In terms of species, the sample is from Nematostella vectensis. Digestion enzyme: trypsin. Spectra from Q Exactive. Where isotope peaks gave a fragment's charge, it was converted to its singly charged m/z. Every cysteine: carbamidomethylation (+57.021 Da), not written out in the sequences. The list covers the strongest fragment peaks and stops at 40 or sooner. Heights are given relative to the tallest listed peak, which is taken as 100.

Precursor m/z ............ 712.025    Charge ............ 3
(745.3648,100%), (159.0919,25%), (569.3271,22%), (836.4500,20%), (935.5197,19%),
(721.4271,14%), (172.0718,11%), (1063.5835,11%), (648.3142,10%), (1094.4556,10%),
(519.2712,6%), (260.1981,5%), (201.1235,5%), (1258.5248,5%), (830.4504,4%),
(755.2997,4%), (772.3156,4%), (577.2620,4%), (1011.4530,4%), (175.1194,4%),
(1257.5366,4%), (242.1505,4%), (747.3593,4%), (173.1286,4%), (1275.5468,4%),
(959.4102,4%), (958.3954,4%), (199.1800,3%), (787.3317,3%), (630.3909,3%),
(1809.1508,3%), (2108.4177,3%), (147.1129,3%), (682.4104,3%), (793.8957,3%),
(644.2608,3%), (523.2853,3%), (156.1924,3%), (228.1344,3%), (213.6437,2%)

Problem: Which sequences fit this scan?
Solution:
- (carb)-QNDDKQWLQVDFSNIIK - 0.90

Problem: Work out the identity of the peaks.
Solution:
m/z 147.11: y1
m/z 260.20: y2
m/z 721.43: y6
m/z 836.45: y7
m/z 935.52: y8
m/z 1063.58: y9
m/z 172.07: b1
m/z 644.26: b5
m/z 772.32: b6
m/z 958.40: b7
m/z 523.29: y9-H2O^2+
m/z 755.30: b6-NH3
m/z 159.09: imm. W

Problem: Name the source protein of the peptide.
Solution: Uncharacterized protein (NEMVEDRAFT_v1g247592, A7SV43), residues 540 to 556.

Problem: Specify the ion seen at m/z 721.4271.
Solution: m/z 721.4271, ion y6, the last 6 residues (FSNIIK), charge 1+.

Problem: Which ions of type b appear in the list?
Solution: b1, b5, b6 and b7.

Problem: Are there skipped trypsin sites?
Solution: The count is 1, after K5.